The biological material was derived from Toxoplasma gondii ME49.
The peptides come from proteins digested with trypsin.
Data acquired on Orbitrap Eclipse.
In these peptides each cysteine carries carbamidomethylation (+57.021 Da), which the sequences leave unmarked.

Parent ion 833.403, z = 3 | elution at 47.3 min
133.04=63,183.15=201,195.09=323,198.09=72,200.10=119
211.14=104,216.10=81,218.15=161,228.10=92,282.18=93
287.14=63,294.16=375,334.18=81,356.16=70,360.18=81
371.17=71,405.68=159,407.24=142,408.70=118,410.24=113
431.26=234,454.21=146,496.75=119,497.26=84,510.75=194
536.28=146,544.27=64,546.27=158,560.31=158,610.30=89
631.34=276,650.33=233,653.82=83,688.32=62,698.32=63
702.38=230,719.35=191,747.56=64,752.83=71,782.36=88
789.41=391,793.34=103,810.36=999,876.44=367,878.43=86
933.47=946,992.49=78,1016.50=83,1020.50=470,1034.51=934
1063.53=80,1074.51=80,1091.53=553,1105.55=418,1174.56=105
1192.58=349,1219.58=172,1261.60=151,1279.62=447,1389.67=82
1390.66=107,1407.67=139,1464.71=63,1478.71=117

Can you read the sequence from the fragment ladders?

Given a precursor m/z of 833.403 and a charge of 3+, the neutral mass equals 2497.187 Da.

The y ions, taken from the C-terminus, build up from water plus a proton (19.018):
y2 218.15: +199.13 = a gap that could be A + K
y4 431.26: +213.11 = a gap that could be G + R, or N + V
y5 560.31: +129.05 = E
y6 631.34: +71.03 = A
y7 702.38: +71.04 = A
y8 789.41: +87.03 = S
y9 876.44: +87.03 = S
y10 933.47: +57.03 = G
y11 1034.51: +101.04 = T
y12 1105.55: +71.04 = A
y13 1192.58: +87.03 = S
y14 1279.62: +87.04 = S
y15 1407.67: +128.05 = Q
y16 1478.71: +71.04 = A
Final y -> MH+: 1019.48 = a stretch that the mass alone does not identify

b ladder (N-terminus first), start = proton (1.007):
b2 195.09: +194.08 = a gap that could be G + H
b3 294.16: +99.07 = V
b4 407.24: +113.08 = L/I
b5 536.28: +129.04 = E
b6 650.33: +114.05 = N
b7 810.36: +160.03 = C(+57.02)
b9 1020.50: +210.14 = a gap that could be L/I + P
b10 1091.53: +71.03 = A
b11 1219.58: +128.05 = Q

Putting the steps together: <gap 194.08>VLENC<gap 210.14>AQSSATGSSAAE<gap 213.11><gap 199.13>. This is not a full sequence. Each L may be isoleucine.

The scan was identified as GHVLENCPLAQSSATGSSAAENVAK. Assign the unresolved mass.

GH accounts for the 194.08 gap (calc. 194.080).
PL accounts for the 210.14 gap (calc. 210.137).
NV accounts for the 213.11 gap (calc. 213.111).
AK accounts for the 199.13 gap (calc. 199.132).
Peptide mass: 2497.187 Da (calculated).

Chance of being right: 99%
Peak annotations: 218.15 -> y2, 431.26 -> y4, 560.31 -> y5, 631.34 -> y6, 702.38 -> y7, 789.41 -> y8, 876.44 -> y9, 933.47 -> y10, 1034.51 -> y11, 1105.55 -> y12, 1192.58 -> y13, 1279.62 -> y14, 1407.67 -> y15, 1478.71 -> y16, 195.09 -> b2, 294.16 -> b3, 407.24 -> b4, 536.28 -> b5, 650.33 -> b6, 810.36 -> b7, 405.68 -> b7^2+, 454.21 -> b8^2+, 1020.50 -> b9, 510.75 -> b9^2+, 1091.53 -> b10, 546.27 -> b10^2+, 1219.58 -> b11, 610.30 -> b11^2+, 653.82 -> b12^2+, 1464.71 -> b14, 1016.50 -> y11-H2O, 544.27 -> y12-H2O^2+, 1174.56 -> y13-H2O, 1261.60 -> y14-H2O, 1389.67 -> y15-H2O, 1390.66 -> y15-NH3, 793.34 -> b7-NH3, 1074.51 -> b10-NH3, 688.32 -> b13-H2O^2+, 782.36 -> a7, 992.49 -> a9, 1063.53 -> a10, 183.15 -> int PL-CO, 198.09 -> int QS-H2O, 200.10 -> int AQ, 211.14 -> int PL, 216.10 -> int QS, 282.18 -> int PLA, 287.14 -> int AQS, 371.17 -> int CPL, 410.24 -> int PLAQ, 133.04 -> immonium C(cam)